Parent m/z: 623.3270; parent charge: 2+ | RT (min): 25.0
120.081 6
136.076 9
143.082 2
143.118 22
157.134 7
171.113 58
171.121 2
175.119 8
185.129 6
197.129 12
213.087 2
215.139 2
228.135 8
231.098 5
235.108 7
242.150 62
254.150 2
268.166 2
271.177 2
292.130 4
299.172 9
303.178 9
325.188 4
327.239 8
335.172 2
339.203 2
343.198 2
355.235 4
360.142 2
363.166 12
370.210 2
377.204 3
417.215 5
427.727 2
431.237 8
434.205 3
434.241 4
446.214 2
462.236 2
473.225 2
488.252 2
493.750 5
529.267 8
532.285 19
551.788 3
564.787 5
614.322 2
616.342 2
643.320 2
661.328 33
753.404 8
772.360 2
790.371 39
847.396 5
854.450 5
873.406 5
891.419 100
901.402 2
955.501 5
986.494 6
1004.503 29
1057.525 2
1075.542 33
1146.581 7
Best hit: VAALTEETQGAR, probability 0.99
Calculated mass: 1244.6361 Da | Intensity explained: 81% | Backbone bonds with an ion: 10 of 11 | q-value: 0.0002 | From protein: OmpA-like domain-containing protein (THSYN_00905, A0A2K8U286) | Protein positions: 293-304 | Precursor neutral mass: 1244.639 Da
Explained peaks: internal AA 143.082, a2 143.118, internal AL-CO 157.134, b2 171.113, y1 175.119, internal AL 185.129, internal LT-H2O 197.129, internal TE-H2O 213.087, internal LT 215.139, internal TE 231.098, b3 242.150, y3 303.178, a4 327.239, b4 355.235, internal TEE 360.142, y4 431.237, y8 2+ 446.214, internal LTEE 473.225, y9-H2O 2+ 493.750, y10-H2O 2+ 529.267, y5 532.285, y11-H2O 2+ 564.787, parent-H2O 2+ 614.322, y6-H2O 643.320, y6 661.328, y7-H2O 772.360, y7 790.371, y8-H2O 873.406, y8 891.419, y9-H2O 986.494, y9 1004.503, y10-H2O 1057.525, y10 1075.542, y11 1146.581

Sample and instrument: organism=Candidatus Thiodictyon syntrophicum str. Cad16. Experimental condition: strain: Cad16T; genome: GCA_002813775.1; material: cells from in situ dialysis bag culture; medium: autotrophic Pfennig's medium II; setting: Lake Cadagno chemocline, in situ. The protease here was trypsin. Acquisition details: instrument Q Exactive, fragmentation HCD.